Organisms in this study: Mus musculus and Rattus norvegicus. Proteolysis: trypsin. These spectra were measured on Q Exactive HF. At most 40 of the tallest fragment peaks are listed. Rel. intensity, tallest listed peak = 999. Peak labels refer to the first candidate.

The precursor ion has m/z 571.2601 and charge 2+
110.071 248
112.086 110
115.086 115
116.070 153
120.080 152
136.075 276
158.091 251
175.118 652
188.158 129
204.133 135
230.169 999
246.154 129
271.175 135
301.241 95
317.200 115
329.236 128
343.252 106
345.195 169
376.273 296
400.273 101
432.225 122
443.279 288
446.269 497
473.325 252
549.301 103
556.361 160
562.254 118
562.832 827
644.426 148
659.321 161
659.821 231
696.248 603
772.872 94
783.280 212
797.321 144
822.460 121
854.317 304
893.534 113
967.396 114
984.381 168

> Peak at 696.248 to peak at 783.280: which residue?
Measured gap 87.032 versus residue mass 87.032: a match to serine (S).

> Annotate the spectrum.
ion	m/z
y1 +R	175.118
y4 +SAL	446.269
y7 +SC[Methylthio]D	797.321
b1 +[TMT6plex]-D	345.195
b2 +S	432.225
b4 +C[Methylthio]D	696.248
b5 +S	783.280
b6 +A	854.317
b7 +L	967.396
y1-NH3	158.091
y2-NH3	271.175
a1	317.200
p-H2O++	562.254
R-NH3 immonium	112.086
tag ion	230.169

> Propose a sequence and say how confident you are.
[TMT6plex]-DSC[Methylthio]DSALR
Assignment confidence: almost certain, 98%

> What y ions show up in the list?
y1, y4 and y7.